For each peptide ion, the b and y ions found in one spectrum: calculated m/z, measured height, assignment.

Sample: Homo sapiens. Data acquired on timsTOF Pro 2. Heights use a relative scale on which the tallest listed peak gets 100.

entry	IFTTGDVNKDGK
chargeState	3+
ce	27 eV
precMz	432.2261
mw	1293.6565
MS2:
m/z:447.256 RelativeIntensity:63 id:y4 | m/z:467.235 RelativeIntensity:9 id:y9²⁺
m/z:517.759 RelativeIntensity:55 id:y10²⁺ | m/z:561.299 RelativeIntensity:33 id:y5
m/z:660.367 RelativeIntensity:33 id:y6 | m/z:775.394 RelativeIntensity:14 id:y7
m/z:832.416 RelativeIntensity:100 id:y8 | m/z:933.464 RelativeIntensity:32 id:y9
//

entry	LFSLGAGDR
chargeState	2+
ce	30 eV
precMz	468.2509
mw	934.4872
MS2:
m/z:261.160 RelativeIntensity:35 id:b2 | m/z:347.167 RelativeIntensity:41 id:y3
m/z:348.192 RelativeIntensity:22 id:b3 | m/z:418.204 RelativeIntensity:33 id:y4
m/z:475.226 RelativeIntensity:100 id:y5 | m/z:588.310 RelativeIntensity:32 id:y6
m/z:675.342 RelativeIntensity:66 id:y7 | m/z:822.410 RelativeIntensity:70 id:y8
//

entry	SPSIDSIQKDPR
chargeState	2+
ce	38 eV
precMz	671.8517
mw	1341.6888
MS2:
m/z:272.124 RelativeIntensity:28 id:b3 | m/z:272.172 RelativeIntensity:100 id:y2
m/z:387.199 RelativeIntensity:30 id:y3 | m/z:500.235 RelativeIntensity:46 id:b5
m/z:515.294 RelativeIntensity:57 id:y4 | m/z:643.352 RelativeIntensity:52 id:y5
m/z:700.351 RelativeIntensity:14 id:b7 | m/z:756.436 RelativeIntensity:52 id:y6
m/z:828.410 RelativeIntensity:60 id:b8 | m/z:843.468 RelativeIntensity:15 id:y7
m/z:956.505 RelativeIntensity:36 id:b9 | m/z:958.495 RelativeIntensity:58 id:y8
m/z:1071.532 RelativeIntensity:43 id:b10 | m/z:1071.579 RelativeIntensity:24 id:y9
m/z:1158.611 RelativeIntensity:25 id:y10
//

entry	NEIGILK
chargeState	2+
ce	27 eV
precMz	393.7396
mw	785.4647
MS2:
m/z:260.197 RelativeIntensity:100 id:y2 | m/z:414.198 RelativeIntensity:45 id:b4
m/z:430.302 RelativeIntensity:50 id:y4 | m/z:543.386 RelativeIntensity:14 id:y5
m/z:672.429 RelativeIntensity:51 id:y6
//

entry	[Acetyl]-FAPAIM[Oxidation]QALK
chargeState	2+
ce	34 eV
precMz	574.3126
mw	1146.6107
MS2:
m/z:260.197 RelativeIntensity:45 id:y2 | m/z:261.123 RelativeIntensity:100 id:b2
m/z:542.297 RelativeIntensity:52 id:b5 | m/z:790.449 RelativeIntensity:30 id:y7
m/z:887.502 RelativeIntensity:71 id:y8 | m/z:888.428 RelativeIntensity:50 id:b8
m/z:1001.512 RelativeIntensity:25 id:b9
//

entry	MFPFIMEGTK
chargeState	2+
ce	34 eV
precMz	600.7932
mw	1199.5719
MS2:
m/z:279.116 RelativeIntensity:100 id:b2 | m/z:305.182 RelativeIntensity:41 id:y3
m/z:434.225 RelativeIntensity:91 id:y4 | m/z:565.265 RelativeIntensity:46 id:y5
m/z:678.349 RelativeIntensity:52 id:y6 | m/z:825.417 RelativeIntensity:20 id:y7
m/z:922.470 RelativeIntensity:65 id:y8 | m/z:1069.539 RelativeIntensity:35 id:y9
//

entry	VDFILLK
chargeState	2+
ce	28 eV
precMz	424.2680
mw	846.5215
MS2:
m/z:373.281 RelativeIntensity:65 id:y3 | m/z:475.255 RelativeIntensity:63 id:b4
m/z:486.365 RelativeIntensity:18 id:y4 | m/z:633.433 RelativeIntensity:43 id:y5
m/z:748.460 RelativeIntensity:100 id:y6
//

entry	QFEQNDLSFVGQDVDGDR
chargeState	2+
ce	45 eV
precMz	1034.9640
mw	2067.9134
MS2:
m/z:347.167 RelativeIntensity:100 id:y3 | m/z:405.177 RelativeIntensity:72 id:b3
m/z:462.194 RelativeIntensity:72 id:y4 | m/z:533.235 RelativeIntensity:80 id:b4
m/z:861.370 RelativeIntensity:51 id:y8 | m/z:875.389 RelativeIntensity:34 id:b7
m/z:960.438 RelativeIntensity:73 id:y9 | m/z:1109.490 RelativeIntensity:23 id:b9
m/z:1194.539 RelativeIntensity:39 id:y11 | m/z:1307.623 RelativeIntensity:39 id:y12
//

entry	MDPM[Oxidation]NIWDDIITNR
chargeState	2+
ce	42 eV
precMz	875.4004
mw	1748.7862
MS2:
m/z:289.162 RelativeIntensity:100 id:y2 | m/z:491.163 RelativeIntensity:51 id:b4
m/z:503.294 RelativeIntensity:91 id:y4 | m/z:718.290 RelativeIntensity:85 id:b6
m/z:731.405 RelativeIntensity:22 id:y6 | m/z:846.432 RelativeIntensity:44 id:y7
m/z:904.369 RelativeIntensity:34 id:b7 | m/z:1019.396 RelativeIntensity:74 id:b8
m/z:1032.511 RelativeIntensity:53 id:y8 | m/z:1145.595 RelativeIntensity:61 id:y9
m/z:1259.638 RelativeIntensity:38 id:y10 | m/z:1406.673 RelativeIntensity:75 id:y11
//

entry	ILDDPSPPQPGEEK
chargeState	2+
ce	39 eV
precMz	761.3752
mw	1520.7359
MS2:
m/z:457.229 RelativeIntensity:69 id:b4 | m/z:559.272 RelativeIntensity:60 id:y5
m/z:641.314 RelativeIntensity:73 id:b6 | m/z:881.436 RelativeIntensity:12 id:y8
m/z:963.478 RelativeIntensity:69 id:b9 | m/z:1065.521 RelativeIntensity:76 id:y10
m/z:1180.548 RelativeIntensity:40 id:y11 | m/z:1295.575 RelativeIntensity:100 id:y12
//